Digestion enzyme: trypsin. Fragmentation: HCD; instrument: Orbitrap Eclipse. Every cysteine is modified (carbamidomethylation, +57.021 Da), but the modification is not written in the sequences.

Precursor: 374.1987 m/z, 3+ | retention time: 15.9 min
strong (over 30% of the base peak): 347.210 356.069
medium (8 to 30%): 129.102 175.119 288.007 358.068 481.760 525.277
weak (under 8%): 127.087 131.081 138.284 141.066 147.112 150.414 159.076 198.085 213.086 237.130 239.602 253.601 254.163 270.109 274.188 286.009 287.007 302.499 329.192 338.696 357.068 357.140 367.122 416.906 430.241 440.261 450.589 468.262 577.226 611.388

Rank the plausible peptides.
ASGPDPRPPAR
Confidence: very strong, 99%

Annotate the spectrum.
| m/z | ion |
|---|---|
| 131.081 | a2 |
| 141.066 | b2-H2O |
| 159.076 | b2 |
| 175.119 | y1 |
| 198.085 | b3-H2O |
| 213.086 | internal PD |
| 254.163 | internal PR |
| 270.109 | internal GPD |
| 338.696 | y6-NH3++ |
| 347.210 | y6++ |
| 357.140 | internal SGPD |
| 440.261 | y4 |
| 481.760 | y9++ |
| 525.277 | y10++ |

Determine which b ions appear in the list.
b2.

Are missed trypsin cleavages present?
None.